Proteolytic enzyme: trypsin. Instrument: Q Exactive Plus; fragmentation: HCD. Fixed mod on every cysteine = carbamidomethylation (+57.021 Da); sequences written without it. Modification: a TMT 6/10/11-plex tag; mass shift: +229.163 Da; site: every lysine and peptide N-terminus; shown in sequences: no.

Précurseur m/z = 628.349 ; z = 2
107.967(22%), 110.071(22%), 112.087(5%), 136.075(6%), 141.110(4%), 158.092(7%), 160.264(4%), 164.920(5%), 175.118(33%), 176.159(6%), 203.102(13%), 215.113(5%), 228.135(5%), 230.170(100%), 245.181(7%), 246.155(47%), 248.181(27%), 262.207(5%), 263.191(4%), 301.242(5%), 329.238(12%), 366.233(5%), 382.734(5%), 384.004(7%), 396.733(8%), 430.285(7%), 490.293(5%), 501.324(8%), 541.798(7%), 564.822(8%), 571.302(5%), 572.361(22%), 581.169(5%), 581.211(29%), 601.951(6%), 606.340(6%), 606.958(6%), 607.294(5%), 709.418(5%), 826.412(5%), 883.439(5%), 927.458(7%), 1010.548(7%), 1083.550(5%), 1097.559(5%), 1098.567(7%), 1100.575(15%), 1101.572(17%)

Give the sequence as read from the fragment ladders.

Precursor m/z = 628.349, charge = 2+, neutral mass = 1254.683 Da.

y series | from C-terminus | start H2O + H+ (19.018):
y1 175.118: +156.100 = R
y2 246.155: +71.037 = A
y(n) 826.412: +580.257 = residues left unassigned
y(n) 927.458: +101.046 = T
From the end of the y ladder to the whole peptide (MH+): 328.23 = V with the terminal +229.16

Here is the b series, read from the N-terminus and starting from a proton (1.007):
b1 329.238: +328.231 = V with the terminal +229.16
b2 430.285: +101.047 = T
b3 501.324: +71.039 = A
b4 572.361: +71.037 = A
b5 709.418: +137.057 = H
b(n) 1010.548: +301.130 = residues left unassigned
Spacing between the final b ion and MH+ minus water: 227.13 = a gap that fits A + R, or L/I + N, or Q + V (order open)

Combined: VTAAH{301.130}AR. These steps give only the mass of each gap.

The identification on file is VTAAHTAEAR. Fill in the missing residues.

301.130 Da is TAE, whose residues add up to 301.127.
Total: 1254.688 Da calculated, 1254.683 Da from the precursor.

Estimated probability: 0.99
Matched peaks:
110.071: imm. H
112.087: imm. R-NH3
158.092: y1-NH3
175.118: y1
230.170: cleaved tag
246.155: y2
301.242: a1
329.238: b1
396.733: b6-H2O++
430.285: b2
501.324: b3
572.361: b4
709.418: b5
826.412: y8
927.458: y9
1010.548: b8